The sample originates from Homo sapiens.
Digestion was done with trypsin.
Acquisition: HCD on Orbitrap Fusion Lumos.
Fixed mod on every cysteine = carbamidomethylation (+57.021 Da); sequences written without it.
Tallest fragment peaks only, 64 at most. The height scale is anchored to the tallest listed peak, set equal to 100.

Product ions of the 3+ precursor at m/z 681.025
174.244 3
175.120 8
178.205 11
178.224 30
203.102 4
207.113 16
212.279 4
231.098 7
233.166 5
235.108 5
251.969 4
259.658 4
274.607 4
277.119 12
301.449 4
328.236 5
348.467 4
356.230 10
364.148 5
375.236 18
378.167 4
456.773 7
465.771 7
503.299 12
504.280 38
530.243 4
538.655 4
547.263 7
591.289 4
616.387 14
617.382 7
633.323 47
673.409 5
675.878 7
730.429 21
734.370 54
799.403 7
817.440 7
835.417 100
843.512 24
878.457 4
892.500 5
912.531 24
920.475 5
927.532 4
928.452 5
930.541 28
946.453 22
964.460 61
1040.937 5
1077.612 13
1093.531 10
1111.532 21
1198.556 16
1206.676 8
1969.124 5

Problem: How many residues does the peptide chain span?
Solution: 17 residues.

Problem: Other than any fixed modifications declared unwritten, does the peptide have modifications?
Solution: Yes, the peptide bears a diglycine remnant of ubiquitin on K1.

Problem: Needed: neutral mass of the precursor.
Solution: With 1.00728 as the proton mass, (m/z − 1.00728) × 3 = 2040.053 Da.

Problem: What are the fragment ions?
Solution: y1 +R 175.12 | y3 +SL 375.24 | y4 +E 504.28 | y5 +E 633.32 | y6 +T 734.37 | y7 +T 835.42 | y8 +E 964.46 | y9 +F 1111.53 | y10 +S 1198.56 | b2 +K(gg)L 356.23 | b3 +F 503.30 | b4 +I 616.39 | b5 +G 673.41 | b6 +G 730.43 | b7 +L 843.51 | b8 +S 930.54 | b8(2+) 465.77 | b9 +F 1077.61 | y8-18 946.45 | y9-18 1093.53 | y9-18(2+) 547.26 | b8-18 912.53 | b8-18(2+) 456.77 | a2 328.24 | int(TT) 203.10 | int(SF-28) 207.11 | int(ET) 231.10 | int(SF) 235.11 | int(FE) 277.12 | int(SFE) 364.15 | int(FET) 378.17

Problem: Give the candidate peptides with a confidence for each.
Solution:
* K(gg)LFIGGLSFETTEESLR	99%

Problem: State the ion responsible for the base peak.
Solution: Ion y7 is the peak at m/z 835.417: the last 7 residues (TTEESLR), charge 1+.

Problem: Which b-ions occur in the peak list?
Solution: b2, b3, b4, b5, b6, b7, b8 and b9.

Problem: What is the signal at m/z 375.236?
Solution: The annotation at m/z 375.236 is y3, which stands for the last 3 residues (SLR), charge 1+.

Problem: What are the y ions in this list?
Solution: y1, y3, y4, y5, y6, y7, y8, y9 and y10.